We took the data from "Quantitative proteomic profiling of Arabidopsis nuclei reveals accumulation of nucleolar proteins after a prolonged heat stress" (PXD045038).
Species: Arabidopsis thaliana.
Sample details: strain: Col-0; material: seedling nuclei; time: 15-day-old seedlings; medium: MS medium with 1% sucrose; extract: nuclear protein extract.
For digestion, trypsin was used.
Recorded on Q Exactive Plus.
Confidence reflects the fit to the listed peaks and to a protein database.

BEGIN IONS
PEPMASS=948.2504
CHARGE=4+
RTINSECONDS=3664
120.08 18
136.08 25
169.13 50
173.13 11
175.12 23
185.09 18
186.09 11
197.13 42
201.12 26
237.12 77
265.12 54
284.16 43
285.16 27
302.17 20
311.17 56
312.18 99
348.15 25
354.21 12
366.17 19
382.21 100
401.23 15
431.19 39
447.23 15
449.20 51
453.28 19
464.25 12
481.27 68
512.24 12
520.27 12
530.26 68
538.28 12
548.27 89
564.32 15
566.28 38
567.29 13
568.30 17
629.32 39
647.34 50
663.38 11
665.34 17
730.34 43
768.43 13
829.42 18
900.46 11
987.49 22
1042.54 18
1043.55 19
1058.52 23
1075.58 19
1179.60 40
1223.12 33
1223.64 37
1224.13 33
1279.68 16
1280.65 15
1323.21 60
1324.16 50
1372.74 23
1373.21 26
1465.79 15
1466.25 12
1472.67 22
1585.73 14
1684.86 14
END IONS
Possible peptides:
1) TYTTVVPVNAVSLSPLLNHVVLGGGQDASAVTTTDHR [0.99]
Modifications: none; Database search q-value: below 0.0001; Observed mass: 3788.972 Da; Stretches of unproven order: T1-Y2, T4-V5, P7-A10, V11-S12, P15-V20, G23-D27, T32-D35
What each peak is: 175.12 (y1+) | 312.18 (y2+) | 730.34 (y6+) | 829.42 (y7+) | 900.46 (y8+) | 987.49 (y9+) | 1058.52 (y10+) | 1472.67 (y15+) | 1585.73 (y16+) | 1684.86 (y17+) | 1179.60 (y23++) | 1223.12 (y24++) | 1279.68 (y25++) | 1372.74 (y27++) | 1042.54 (y31+++) | 1075.58 (y32+++) | 265.12 (b2+) | 366.17 (b3+) | 566.28 (b5+) | 665.34 (b6+) | 348.15 (b3-H2O+) | 449.20 (b4-H2O+) | 548.27 (b5-H2O+) | 647.34 (b6-H2O+) | 237.12 (a2+) | 169.13 (int(VP-CO)) | 173.13 (int(TV-CO)) | 185.09 (int(SP)) | 186.09 (int(NA)) | 197.13 (int(VP)) | 201.12 (int(TV)) | 284.16 (int(TTV-H2O)) | 285.16 (int(VNA)) | 302.17 (int(TTV)) | 311.17 (int(PVN)) | 382.21 (int(PVNA)) | 136.08 (immonium Y)